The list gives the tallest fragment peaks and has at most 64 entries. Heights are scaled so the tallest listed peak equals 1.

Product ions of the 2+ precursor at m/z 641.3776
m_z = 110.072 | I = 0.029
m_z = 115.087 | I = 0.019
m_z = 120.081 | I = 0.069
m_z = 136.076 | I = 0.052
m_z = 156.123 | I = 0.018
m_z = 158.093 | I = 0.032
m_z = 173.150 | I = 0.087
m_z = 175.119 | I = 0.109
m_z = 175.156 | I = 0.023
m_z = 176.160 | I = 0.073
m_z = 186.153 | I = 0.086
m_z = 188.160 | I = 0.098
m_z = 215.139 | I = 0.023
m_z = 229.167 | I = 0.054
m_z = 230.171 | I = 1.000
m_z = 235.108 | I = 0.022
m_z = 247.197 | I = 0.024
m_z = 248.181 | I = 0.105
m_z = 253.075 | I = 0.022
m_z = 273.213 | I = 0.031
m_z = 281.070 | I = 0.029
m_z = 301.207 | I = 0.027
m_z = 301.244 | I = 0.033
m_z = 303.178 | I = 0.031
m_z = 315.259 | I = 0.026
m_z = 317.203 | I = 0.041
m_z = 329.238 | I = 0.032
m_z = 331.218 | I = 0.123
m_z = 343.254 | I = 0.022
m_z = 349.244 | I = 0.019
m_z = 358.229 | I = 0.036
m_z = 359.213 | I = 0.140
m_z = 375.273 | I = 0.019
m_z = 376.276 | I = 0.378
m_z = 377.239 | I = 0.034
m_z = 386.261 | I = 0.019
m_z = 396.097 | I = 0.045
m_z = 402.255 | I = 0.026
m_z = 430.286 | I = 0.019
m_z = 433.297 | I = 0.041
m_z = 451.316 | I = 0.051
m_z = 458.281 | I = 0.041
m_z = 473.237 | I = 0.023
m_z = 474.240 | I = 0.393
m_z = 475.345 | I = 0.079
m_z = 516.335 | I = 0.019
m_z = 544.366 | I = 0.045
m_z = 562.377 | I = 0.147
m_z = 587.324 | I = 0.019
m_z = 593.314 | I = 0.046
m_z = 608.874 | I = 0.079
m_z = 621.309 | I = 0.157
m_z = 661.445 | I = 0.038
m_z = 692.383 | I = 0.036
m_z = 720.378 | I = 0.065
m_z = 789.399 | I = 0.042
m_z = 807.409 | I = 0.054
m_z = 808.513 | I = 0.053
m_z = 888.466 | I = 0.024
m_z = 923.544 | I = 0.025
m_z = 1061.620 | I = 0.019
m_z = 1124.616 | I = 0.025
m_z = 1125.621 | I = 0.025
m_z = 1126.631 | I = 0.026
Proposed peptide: (+229.16)-EDFVSVK(+229.16), 99%
Molecular formula: C53[13C]8H98N10[15N]2O17 | Bond coverage: 6 of 6 | Source protein: Uncharacterized protein (EHUX00137_LOCUS28534, A0A7S3WNI3) | Position in protein: 317-323 | Organism: Emiliania huxleyi | Neutral mass: 1280.741 Da
Fragment ions: y1 +K(+229.16) 376.276, y2 +V 475.345, y3 +S 562.377, y4 +V 661.445, y5 +F 808.513, y6 +D 923.544, b1 +(+229.16)-E 359.213, b2 +D 474.240, b3 +F 621.309, b4 +V 720.378, b5 +S 807.409, y3-H2O 544.366, b5-H2O 789.399, b6-H2O 888.466, a1 331.218, a3 593.314, a4 692.383, imm F 120.081, intact tag 230.171

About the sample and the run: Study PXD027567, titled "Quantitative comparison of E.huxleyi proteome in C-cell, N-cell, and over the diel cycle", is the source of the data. Species sampled: Emiliania huxleyi. The digest was prepared with trypsin. These are HCD spectra acquired on Q Exactive HF.